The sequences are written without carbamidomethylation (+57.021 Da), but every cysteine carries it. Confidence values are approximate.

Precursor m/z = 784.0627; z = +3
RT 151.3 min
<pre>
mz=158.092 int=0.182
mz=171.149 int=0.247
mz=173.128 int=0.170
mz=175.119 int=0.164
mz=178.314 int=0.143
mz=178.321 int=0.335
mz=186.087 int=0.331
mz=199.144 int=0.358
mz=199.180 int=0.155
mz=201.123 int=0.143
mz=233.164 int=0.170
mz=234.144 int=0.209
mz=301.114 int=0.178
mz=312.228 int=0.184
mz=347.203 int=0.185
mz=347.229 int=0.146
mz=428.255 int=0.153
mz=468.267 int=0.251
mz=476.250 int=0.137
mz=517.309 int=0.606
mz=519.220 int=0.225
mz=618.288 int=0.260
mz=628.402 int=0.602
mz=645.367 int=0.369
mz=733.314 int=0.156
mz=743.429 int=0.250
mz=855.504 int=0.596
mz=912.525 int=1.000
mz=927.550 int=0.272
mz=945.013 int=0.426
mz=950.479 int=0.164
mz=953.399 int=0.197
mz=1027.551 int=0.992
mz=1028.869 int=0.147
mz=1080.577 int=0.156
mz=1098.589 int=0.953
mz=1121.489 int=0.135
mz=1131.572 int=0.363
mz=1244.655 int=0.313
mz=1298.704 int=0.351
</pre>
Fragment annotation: y1 175.119, y3 347.203, y5 517.309, y6 645.367, y8 855.504, y8 2+ 428.255, y9 912.525, y10 1027.551, y11 1098.589, y13 1298.704, b2 186.087, b3 301.114, b5 519.220, b6 618.288, b7 733.314, b9 953.399, y11-H2O 1080.577, b11-H2O 1121.489, a2 158.092, SI-CO internal 173.128, SI internal 201.123
Candidate sequences:
#1 NADFAVDYGVSIADGPLQGLTAR (prob. 0.75)
#2 NADFAVDYGVSLADGPLQGLTAR (prob. 0.25)
Probably mixed in: IFGSAIASLDSACQALDPALISK (3+), giving y2 234.144, y3 347.229, b5 476.250, y6 628.402, y7 743.429, y9 927.550

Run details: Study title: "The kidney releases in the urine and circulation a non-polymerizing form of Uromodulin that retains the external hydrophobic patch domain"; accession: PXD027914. Digestion enzyme: trypsin. The spectra were recorded with HCD fragmentation.